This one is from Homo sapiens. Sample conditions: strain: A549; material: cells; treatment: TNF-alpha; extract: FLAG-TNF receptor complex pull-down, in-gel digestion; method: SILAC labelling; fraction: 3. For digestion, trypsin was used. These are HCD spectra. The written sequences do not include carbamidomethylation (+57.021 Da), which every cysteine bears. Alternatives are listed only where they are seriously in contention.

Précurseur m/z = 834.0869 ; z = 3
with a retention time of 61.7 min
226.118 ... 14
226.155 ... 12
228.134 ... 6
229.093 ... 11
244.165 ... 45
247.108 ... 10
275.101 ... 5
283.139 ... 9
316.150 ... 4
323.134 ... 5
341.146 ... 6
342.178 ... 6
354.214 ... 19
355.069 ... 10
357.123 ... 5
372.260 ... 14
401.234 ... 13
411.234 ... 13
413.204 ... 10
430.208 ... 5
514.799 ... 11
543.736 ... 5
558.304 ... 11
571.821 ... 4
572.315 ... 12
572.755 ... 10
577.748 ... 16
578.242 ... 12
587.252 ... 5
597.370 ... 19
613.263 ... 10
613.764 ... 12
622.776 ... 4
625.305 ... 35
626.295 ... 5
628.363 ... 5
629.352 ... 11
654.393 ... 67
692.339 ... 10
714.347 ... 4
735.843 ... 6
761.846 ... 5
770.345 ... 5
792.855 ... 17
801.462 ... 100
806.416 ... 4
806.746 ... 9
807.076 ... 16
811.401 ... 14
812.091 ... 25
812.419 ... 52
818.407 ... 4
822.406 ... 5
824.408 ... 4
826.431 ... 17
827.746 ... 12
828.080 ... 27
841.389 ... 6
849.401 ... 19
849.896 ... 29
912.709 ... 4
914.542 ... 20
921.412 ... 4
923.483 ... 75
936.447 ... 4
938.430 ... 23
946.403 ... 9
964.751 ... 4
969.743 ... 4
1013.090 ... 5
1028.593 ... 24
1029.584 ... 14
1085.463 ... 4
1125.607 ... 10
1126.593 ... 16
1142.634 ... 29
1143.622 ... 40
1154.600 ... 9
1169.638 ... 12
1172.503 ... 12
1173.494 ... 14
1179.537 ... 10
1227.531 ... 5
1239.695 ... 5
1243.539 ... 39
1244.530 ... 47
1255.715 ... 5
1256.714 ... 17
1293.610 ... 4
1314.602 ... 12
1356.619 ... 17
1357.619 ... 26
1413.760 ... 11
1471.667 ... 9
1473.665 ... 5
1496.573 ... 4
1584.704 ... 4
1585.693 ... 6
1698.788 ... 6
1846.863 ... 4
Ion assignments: y(2)-18 at 226.155, y(2) at 244.165, internal GPQ at 283.139, b(3)-18 at 341.146, internal LNN at 342.178, internal PQK at 354.214, y(3) at 372.260, y(7)^2 at 401.234, internal GPQK at 411.234, internal FGPQ at 430.208, y(9)^2 at 514.799, y(10)^2 at 571.821, y(5) at 597.370, b(5)-18 at 625.305, b(5)-17 at 626.295, y(11)^2 at 628.363, y(6) at 654.393, y(7) at 801.462, precursor-18^3 at 828.080, b(15)-18^2 at 841.389, y(8) at 914.542, b(8)-18 at 938.430, y(9) at 1028.593, y(10)-17 at 1125.607, y(20)-18^2 at 1126.593, y(10) at 1142.634, b(11)-18 at 1227.531, y(11) at 1255.715, b(16) at 1846.863
Call: Q[Deamidated]TQQRPTDMSALNNLFGPQKPK
ID confidence: long shot, 35%
Could also be: QTQQ[Deamidated]RPTDMSALNNLFGPQKPK, long shot, 25%; QTQQRPTDMSALNNLFGPQKPK isolated at M+1, long shot, 10%; QTQ[Deamidated]QRPTDMSALNNLFGPQKPK, long shot, 10%